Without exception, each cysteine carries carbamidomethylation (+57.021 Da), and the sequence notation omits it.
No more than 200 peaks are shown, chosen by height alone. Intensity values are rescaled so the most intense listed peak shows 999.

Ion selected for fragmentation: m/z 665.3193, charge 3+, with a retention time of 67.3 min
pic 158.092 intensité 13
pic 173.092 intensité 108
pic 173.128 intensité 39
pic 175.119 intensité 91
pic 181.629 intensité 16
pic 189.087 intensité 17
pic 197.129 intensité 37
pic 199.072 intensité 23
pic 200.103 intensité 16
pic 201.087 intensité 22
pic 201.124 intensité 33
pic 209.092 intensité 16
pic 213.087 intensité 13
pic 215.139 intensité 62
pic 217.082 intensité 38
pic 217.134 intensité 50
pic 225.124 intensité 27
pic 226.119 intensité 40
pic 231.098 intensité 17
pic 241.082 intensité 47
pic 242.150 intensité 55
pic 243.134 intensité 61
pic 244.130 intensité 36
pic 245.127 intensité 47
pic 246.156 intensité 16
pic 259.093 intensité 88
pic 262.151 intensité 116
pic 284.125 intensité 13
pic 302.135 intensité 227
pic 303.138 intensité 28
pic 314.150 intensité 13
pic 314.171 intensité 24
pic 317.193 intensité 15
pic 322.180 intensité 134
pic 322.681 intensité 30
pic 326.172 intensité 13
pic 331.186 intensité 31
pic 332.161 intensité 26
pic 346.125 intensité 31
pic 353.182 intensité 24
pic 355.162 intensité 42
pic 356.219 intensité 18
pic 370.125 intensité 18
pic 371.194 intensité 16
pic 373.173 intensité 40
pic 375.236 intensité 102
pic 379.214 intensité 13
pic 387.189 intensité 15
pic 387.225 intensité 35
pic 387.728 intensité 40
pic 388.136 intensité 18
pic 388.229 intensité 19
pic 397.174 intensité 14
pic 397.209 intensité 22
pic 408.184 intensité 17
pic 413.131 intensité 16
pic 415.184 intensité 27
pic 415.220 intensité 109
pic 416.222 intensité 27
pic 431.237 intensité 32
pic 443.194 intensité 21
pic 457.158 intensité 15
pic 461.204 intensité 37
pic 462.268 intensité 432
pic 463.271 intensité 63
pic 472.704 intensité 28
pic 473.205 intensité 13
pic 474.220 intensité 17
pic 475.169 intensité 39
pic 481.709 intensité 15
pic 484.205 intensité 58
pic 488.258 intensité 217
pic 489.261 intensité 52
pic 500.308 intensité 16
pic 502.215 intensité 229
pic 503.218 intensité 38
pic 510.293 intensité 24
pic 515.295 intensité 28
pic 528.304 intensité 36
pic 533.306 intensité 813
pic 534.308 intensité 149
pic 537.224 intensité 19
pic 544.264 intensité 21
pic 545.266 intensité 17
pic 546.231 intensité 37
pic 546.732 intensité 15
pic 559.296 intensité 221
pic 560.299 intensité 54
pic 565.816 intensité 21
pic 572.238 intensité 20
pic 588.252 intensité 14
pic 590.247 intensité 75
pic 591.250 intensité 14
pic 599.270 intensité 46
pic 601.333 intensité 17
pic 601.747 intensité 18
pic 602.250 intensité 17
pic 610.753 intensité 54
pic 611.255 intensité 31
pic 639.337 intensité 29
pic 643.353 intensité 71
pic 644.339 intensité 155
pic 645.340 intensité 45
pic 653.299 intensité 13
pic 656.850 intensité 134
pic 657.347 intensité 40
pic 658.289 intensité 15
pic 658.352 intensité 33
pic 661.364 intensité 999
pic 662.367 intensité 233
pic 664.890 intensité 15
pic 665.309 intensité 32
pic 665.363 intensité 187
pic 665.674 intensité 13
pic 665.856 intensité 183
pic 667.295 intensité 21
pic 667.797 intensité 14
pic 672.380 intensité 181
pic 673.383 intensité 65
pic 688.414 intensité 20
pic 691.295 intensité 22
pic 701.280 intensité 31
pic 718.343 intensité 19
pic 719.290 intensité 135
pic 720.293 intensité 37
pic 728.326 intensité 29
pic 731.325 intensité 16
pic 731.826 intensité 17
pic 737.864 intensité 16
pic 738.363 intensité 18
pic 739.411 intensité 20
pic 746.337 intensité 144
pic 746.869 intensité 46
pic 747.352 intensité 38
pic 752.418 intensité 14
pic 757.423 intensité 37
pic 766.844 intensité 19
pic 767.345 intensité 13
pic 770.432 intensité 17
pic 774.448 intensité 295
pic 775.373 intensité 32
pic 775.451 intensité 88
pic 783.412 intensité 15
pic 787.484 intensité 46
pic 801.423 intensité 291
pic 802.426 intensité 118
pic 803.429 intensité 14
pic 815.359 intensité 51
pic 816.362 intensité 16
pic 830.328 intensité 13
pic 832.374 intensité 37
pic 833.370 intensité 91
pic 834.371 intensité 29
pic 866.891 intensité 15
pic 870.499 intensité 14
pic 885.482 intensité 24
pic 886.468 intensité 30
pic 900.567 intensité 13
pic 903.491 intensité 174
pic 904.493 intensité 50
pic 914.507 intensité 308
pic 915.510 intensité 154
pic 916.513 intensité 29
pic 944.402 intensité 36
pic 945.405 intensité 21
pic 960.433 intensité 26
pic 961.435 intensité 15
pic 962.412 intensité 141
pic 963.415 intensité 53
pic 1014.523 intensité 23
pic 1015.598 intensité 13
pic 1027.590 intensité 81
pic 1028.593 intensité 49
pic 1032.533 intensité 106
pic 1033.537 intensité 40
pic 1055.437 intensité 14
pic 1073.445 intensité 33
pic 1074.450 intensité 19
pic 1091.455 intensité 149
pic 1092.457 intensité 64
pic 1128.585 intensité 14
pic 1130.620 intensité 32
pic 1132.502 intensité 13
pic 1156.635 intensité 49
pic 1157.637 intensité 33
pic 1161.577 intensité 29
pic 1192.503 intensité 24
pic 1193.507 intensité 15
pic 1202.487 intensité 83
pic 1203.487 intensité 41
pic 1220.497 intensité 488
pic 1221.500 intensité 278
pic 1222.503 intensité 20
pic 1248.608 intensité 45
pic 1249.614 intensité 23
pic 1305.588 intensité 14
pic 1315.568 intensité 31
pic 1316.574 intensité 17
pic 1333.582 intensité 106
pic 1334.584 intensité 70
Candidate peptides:
1. DKEEPFSEEEIQASLSR	0.99
Mods: none; Chemical formula: C84H132N22O34; Theoretical neutral mass: 1992.9276 Da; Error: +4.2 ppm; Intensity explained: 68%; Backbone bonds with an ion: 15 of 16; Observed mass: 1992.936 Da; Stretches of unproven order: D1-K2
Ion assignments: 158.092: y1-NH3; 173.128: internal SL-CO; 175.119: y1; 189.087: internal SE-CO; 199.072: internal SE-H2O; 200.103: internal QA; 201.124: internal SL; 215.139: internal EI-CO; 217.082: internal SE; 225.124: internal EI-H2O; 226.119: b2-H2O; 231.098: internal EE-CO; 241.082: internal EE-H2O; 242.150: internal IQ; 243.134: internal EI; 244.130: b2; 245.127: y2-NH3; 259.093: internal EE; 262.151: y2; 314.150: internal PFS-H2O; 322.180: y6-H2O++; 322.681: y6-H2O++ 13C; 331.186: y6++; 332.161: internal PFS; 346.125: internal SEE; 353.182: internal EIQ-H2O; 355.162: b3-H2O; 370.125: internal EEE-H2O; 371.194: internal EIQ; 373.173: b3; 375.236: y3; 379.214: y7-NH3++; 387.189: internal KEE; 387.728: y7++; 388.136: internal EEE; 388.229: y7++ 13C; 408.184: b7-H2O++; 461.204: internal EPFS; 462.268: y4; 463.271: y4 13C; 472.704: b8-H2O++; 473.205: b8-H2O++ 13C; 474.220: a4; 475.169: internal SEEE; 481.709: b8++; 484.205: b4-H2O; 502.215: b4; 503.218: internal EEPF; 515.295: y5-H2O; 533.306: y5; 534.308: y5 13C; 537.224: b9-H2O++; 546.231: b9++; 546.732: b9++ 13C; 590.247: internal PFSEE; 591.250: internal PFSEE 13C; 599.270: b5; 601.747: b10-H2O++; 602.250: b10-H2O++ 13C; 610.753: b10++; 611.255: b10++ 13C; 643.353: y6-H2O; 644.339: y6-NH3; 645.340: y6-NH3 13C; 658.289: b11-H2O++; 661.364: y6; 662.367: y6 13C; 667.295: b11++; 667.797: b11++ 13C; 718.343: a6; 719.290: internal PFSEEE; 720.293: internal PFSEEE 13C; 728.326: b6-H2O; 731.325: b12++; 731.826: b12++ 13C; 737.864: y13-H2O++; 738.363: y13-NH3++; 746.337: b6; 746.869: y13++; 757.423: y7-NH3; 766.844: b13++; 767.345: b13++ 13C; 774.448: y7; 775.451: y7 13C; 815.359: b7-H2O; 816.362: b7-H2O 13C; 833.370: b7; 834.371: b7 13C; 885.482: y8-H2O; 886.468: y8-NH3; 903.491: y8; 904.493: y8 13C; 944.402: b8-H2O; 945.405: b8-H2O 13C; 962.412: b8; 963.415: b8 13C; 1014.523: y9-H2O; 1032.533: y9; 1033.537: y9 13C; 1073.445: b9-H2O; 1074.450: b9-H2O 13C; 1091.455: b9; 1092.457: b9 13C; 1161.577: y10; 1192.503: a10; 1193.507: a10 13C; 1202.487: b10-H2O; 1203.487: b10-H2O 13C; 1220.497: b10; 1221.500: b10 13C; 1222.503: b10 13C2; 1248.608: y11; 1249.614: y11 13C; 1305.588: a11; 1315.568: b11-H2O; 1316.574: b11-H2O 13C; 1333.582: b11; 1334.584: b11 13C

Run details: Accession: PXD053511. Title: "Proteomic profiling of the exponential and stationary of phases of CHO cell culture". This one is from Cricetulus griseus. Recorded for this sample: strain: CHO-K1GS (non-antibody producing); material: cell pellet; medium: CD FortiCHO with 4 mM L-glutamine; treatment: cycloheximide before harvest; dose: 100 µg/ml for 5 min; time: 96 h (exponential phase). The digestion used trypsin. Run on Orbitrap Eclipse, fragmented with HCD.